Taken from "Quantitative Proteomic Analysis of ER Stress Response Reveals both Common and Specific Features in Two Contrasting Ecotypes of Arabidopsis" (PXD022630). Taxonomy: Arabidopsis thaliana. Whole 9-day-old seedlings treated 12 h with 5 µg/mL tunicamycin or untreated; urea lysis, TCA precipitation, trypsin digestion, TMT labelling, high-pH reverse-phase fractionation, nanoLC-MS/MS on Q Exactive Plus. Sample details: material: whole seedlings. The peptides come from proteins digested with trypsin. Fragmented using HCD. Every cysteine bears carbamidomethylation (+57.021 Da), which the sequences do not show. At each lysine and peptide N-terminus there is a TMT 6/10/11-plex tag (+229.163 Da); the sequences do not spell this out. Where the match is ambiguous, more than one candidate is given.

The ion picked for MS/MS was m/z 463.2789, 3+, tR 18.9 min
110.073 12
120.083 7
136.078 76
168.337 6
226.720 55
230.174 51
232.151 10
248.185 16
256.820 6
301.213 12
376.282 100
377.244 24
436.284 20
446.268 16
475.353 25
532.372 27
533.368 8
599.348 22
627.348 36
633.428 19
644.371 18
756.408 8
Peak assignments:
- 376.282: y1
- 475.353: y2
- 532.372: y3
- 633.428: y4
- 377.244: b1
- 627.348: b3
- 446.268: b2-18
- 436.284: a2
- 599.348: a3
- 120.083: imm(F)
- 136.078: imm(Y)
- 230.174: whole tag
- 533.368: y3 isotope
Ranking:
1. FSYQTGVK | almost certain, 99%
PTMs: only the fixed ones
Formula: C59[13C]8H104N12[15N]2O17
Monoisotopic mass: 1386.7913 Da
Matched intensity: 75%
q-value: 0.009
Residues whose order the peaks leave open: S2-Y3